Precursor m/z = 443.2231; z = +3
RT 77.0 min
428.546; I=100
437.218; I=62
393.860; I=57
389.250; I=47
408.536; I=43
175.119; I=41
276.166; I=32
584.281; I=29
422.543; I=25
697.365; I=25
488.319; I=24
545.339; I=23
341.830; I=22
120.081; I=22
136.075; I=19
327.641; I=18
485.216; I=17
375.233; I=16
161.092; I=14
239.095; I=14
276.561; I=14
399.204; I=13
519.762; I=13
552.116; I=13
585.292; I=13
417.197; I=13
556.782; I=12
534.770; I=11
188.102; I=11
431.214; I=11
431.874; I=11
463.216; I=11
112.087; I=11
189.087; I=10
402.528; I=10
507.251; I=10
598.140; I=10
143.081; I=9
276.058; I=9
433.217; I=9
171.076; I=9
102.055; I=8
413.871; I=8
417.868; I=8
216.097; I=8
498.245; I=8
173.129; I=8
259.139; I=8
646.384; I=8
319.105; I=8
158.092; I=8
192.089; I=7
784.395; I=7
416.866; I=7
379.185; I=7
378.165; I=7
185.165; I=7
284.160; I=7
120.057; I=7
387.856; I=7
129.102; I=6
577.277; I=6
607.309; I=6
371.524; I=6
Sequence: NTVESITGIISR + a calcium ion in place of two protons (+37.947 Da) (site open)
Certainty: strong, 90%
Neutral mass: 1326.647 Da
Annotated peaks:
437.218 → p-H2O^3+
175.119 → y1
488.319 → y4
545.339 → y5
375.233 → y3
556.782 → y10^2+
188.102 → a2
112.087 → R-NH3 immonium
507.251 → y9^2+
216.097 → b2
498.245 → y9-H2O^2+
646.384 → y6
158.092 → y1-NH3
607.309 → y11^2+
371.524 → y10^3+

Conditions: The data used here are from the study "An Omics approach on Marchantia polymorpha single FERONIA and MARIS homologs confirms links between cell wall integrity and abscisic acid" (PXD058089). Species sampled: Marchantia polymorpha. Conditions of this sample: run type: fraction series; material: thallus with rhizoids; pooled conditions: Tak-1, Tak-2, Mpfer-1, Mpmri-1; extract: strong cation exchange fractionation; fraction: SCX fraction 7. Peptides were generated by digestion with trypsin. Acquisition: HCD on Q Exactive Plus.